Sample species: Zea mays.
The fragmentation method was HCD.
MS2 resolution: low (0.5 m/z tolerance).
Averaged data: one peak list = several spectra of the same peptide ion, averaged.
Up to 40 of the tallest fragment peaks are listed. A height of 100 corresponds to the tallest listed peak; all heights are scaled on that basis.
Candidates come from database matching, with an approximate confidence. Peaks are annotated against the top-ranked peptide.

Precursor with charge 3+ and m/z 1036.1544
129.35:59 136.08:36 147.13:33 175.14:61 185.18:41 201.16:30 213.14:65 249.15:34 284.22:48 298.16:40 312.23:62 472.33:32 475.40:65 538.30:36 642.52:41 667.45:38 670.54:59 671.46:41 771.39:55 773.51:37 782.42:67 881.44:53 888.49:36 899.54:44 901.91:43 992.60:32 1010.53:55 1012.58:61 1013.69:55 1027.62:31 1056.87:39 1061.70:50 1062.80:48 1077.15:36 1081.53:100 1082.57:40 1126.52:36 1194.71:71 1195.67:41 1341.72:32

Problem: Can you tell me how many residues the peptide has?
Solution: 27 residues in total.

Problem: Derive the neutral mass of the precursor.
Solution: The expression (m/z − 1.00728) × 3 evaluates to 3105.441 Da.

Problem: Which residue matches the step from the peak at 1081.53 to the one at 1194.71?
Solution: Gap of 113.18 observed, consistent with residue mass 113.08 for leucine or isoleucine (L/I).

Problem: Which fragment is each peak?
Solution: 147.13 y(1); 472.33 b(4); 538.30 y(4); 642.52 b(6); 667.45 y(5); 771.39 b(7); 782.42 y(6); 881.44 y(7); 899.54 b(9); 1010.53 y(8); 1012.58 b(10); 1081.53 y(9); 1082.57 y(9)+i; 1126.52 b(11); 1194.71 y(10); 1195.67 y(10)+i

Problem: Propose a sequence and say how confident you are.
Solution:
- KIDDAVEGAINW[+15.9949]LDNNQLAEVDEFEDK (99%)